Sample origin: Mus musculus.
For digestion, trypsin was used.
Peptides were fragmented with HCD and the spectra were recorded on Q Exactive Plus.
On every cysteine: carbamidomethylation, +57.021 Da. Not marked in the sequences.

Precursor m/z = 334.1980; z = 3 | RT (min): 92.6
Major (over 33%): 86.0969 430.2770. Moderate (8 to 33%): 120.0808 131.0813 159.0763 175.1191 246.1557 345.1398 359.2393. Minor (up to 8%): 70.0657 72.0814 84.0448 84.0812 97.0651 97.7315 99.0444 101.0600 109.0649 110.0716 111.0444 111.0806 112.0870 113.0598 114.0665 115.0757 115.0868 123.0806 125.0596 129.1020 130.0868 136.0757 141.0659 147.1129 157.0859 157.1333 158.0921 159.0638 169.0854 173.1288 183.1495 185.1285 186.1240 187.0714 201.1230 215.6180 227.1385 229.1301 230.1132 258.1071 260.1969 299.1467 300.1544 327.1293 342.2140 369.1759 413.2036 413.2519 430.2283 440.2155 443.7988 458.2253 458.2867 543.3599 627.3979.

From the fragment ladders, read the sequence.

With a charge of 3+, the precursor at m/z 334.1980 amounts to 999.572 Da as a neutral molecule.

y ions, from the C-terminus, starting at water plus a proton (19.018):
y1 175.1191: +156.1013 = R
y2 246.1557: +71.0366 = A
y3 359.2393: +113.0836 = L/I
y4 430.2770: +71.0377 = A
y5 543.3599: +113.0829 = L/I
Gap between the last y ion and the whole peptide (MH+): 457.22 = a stretch of undetermined residues

b ions read from the N-terminal end; the starting point is a proton (1.007):
b2 159.0763: +158.0690 = a gap that could be A + S, or G + T
b3 230.1132: +71.0369 = A
b4 345.1398: +115.0266 = D
b5 458.2253: +113.0855 = L/I

The steps fix {158.0690}ADLLALAR, where a mass stands for residues that they leave open. I and L are not distinguished.

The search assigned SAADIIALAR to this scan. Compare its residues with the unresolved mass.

SA weighs 158.069, for the gap of 158.0690.
Its calculated mass is 999.571 Da, and the precursor gives 999.572.

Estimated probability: 99%
Ion assignments:
175.12 → y1
246.16 → y2
359.24 → y3
430.28 → y4
543.36 → y5
159.08 → b2
230.11 → b3
345.14 → b4
458.23 → b5
158.09 → y1-NH3
229.13 → y2-NH3
342.21 → y3-NH3
413.25 → y4-NH3
141.07 → b2-H2O
327.13 → b4-H2O
440.22 → b5-H2O
131.08 → a2
430.23 → a5
157.13 → int. IA-CO
185.13 → int. IA
187.07 → int. AD
258.11 → int. AAD
300.15 → int. ADI
86.10 → immonium L/I
112.09 → immonium R-NH3